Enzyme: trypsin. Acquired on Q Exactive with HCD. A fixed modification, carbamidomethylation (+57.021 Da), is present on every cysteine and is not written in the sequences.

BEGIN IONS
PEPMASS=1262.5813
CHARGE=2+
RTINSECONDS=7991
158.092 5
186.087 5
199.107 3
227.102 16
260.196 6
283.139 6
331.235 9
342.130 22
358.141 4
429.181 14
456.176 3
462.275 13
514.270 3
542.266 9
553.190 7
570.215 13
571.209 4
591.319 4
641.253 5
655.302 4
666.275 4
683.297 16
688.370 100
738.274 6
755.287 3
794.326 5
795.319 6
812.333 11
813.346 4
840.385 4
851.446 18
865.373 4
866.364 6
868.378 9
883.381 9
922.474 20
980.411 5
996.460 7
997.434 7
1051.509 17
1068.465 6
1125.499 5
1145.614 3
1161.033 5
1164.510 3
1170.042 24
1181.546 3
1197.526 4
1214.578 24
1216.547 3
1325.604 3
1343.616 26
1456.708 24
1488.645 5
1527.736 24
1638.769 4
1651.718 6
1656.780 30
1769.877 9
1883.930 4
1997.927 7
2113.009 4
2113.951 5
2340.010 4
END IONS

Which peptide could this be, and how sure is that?
NAPEDGGNIEALEYEAYPEMAIK (confident, 99%)

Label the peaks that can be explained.
688.37	y6
1656.78	y14
1343.62	y11
1214.58	y10
1456.71	y12
1527.74	y13
1170.04	y21++
342.13	internal PED
922.47	y8
851.45	y7
1051.51	y9
227.10	internal PE
429.18	internal PEMA
570.22	internal PEDGGN
462.28	y4
542.27	internal PEMAI
331.24	y3
868.38	b9
1769.88	y15
997.43	b10
1997.93	y18
260.20	y2
283.14	b3
1068.47	b11
738.27	b8-NH3
980.41	b10-NH3
186.09	b2
1161.03	y21-H2O++
158.09	a2
641.25	b7
358.14	internal PEM
2113.01	y19
1638.77	y14-H2O
1883.93	y16
591.32	y5
840.39	a9
456.18	internal PEDGG
1164.51	b12-NH3
1181.55	b12
1325.60	y11-H2O
755.29	b8
199.11	internal PE-CO

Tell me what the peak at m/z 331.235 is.
m/z 331.235 corresponds to y3, i.e. the last 3 residues (AIK), charge 1+.